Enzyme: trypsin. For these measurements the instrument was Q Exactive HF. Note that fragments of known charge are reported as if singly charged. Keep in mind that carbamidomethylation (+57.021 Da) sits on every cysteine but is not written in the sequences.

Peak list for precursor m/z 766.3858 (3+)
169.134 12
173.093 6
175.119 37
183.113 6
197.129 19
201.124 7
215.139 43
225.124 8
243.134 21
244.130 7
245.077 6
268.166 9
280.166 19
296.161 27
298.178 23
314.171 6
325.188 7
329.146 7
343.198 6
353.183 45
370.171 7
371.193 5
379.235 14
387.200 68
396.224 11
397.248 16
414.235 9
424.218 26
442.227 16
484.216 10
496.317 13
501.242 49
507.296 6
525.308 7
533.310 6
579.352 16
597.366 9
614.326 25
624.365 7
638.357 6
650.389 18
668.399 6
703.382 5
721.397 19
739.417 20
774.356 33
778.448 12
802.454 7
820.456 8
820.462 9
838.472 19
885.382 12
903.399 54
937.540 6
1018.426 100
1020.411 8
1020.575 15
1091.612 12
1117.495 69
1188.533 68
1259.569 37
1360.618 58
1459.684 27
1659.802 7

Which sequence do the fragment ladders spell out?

Charge 3+ and m/z 766.3858 put the neutral mass of the precursor at 2296.136 Da.

With water plus a proton (19.018) as the starting point, the y ladder from the C-terminus reads:
y1 175.119: +156.101 = R
y3 387.200: +212.081 = tentatively D + P, order unknown
y4 501.242: +114.042 = N
y5 614.326: +113.084 = L/I
y6 774.356: +160.030 = C(+57.02)
y7 903.399: +129.043 = E
y8 1018.426: +115.027 = D
y9 1117.495: +99.069 = V
y10 1188.533: +71.038 = A
y11 1259.569: +71.036 = A
y12 1360.618: +101.049 = T
y13 1459.684: +99.066 = V
y15 1659.802: +200.118 = tentatively L/I + S, or T + V, order unknown
Last y ion to MH+: 637.34 = a gap that this step does not resolve

Stepping through the b ions from the N-terminus, beginning from a proton (1.007):
b2 243.134: +242.127 = tentatively E + L/I, or K + N, order unknown
b3 314.171: +71.037 = A
b4 371.193: +57.022 = G
b5 442.227: +71.034 = A
b7 638.357: +196.130 = tentatively P + V, order unknown
b9 838.472: +200.115 = tentatively L/I + S, or T + V, order unknown
b10 937.540: +99.068 = V

These singly charged ions give only part of the sequence: <242.127>AGA<196.130><200.115>VTAAVDECLN<212.081>R. L is written for L/I.

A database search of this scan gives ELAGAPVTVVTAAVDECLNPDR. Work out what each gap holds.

Gap 242.127 -> EL (242.127)
Gap 196.130 -> PV (196.121)
Gap 200.115 -> TV (200.116)
Gap 212.081 -> PD (212.080)
The peptide's calculated mass is 2296.137 Da.

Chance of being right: 99%
Assigned peaks:
m/z 1018.426: y8+
m/z 1117.495: y9+
m/z 1188.533: y10+
m/z 387.200: y3+
m/z 1360.618: y12+
m/z 903.399: y7+
m/z 501.242: y4+
m/z 353.183: b4-H2O+
m/z 215.139: a2+
m/z 1259.569: y11+
m/z 175.119: y1+
m/z 774.356: y6+
m/z 296.161: b3-H2O+
m/z 1459.684: y13+
m/z 424.218: b5-H2O+
m/z 614.326: y5+
m/z 298.178: int. PVT
m/z 243.134: b2+
m/z 197.129: int. PV
m/z 280.166: int. PVT-H2O
m/z 838.472: b9+
m/z 442.227: b5+
m/z 1020.575: b11-H2O+
m/z 1091.612: b12-H2O+
m/z 885.382: y7-H2O+
m/z 169.134: int. PV-CO
m/z 484.216: y4-NH3+
m/z 268.166: int. APV
m/z 414.235: a5+
m/z 820.456: b9-H2O+
m/z 225.124: b2-H2O+
m/z 370.171: y3-NH3+
m/z 1659.802: y15+
m/z 244.130: int. TAA
m/z 201.124: int. VT
m/z 325.188: int. LNP
m/z 183.113: int. VT-H2O
m/z 314.171: b3+
m/z 173.093: int. TA
m/z 343.198: a4+
m/z 937.540: b10+
m/z 638.357: b7+
m/z 245.077: int. DE
m/z 371.193: b4+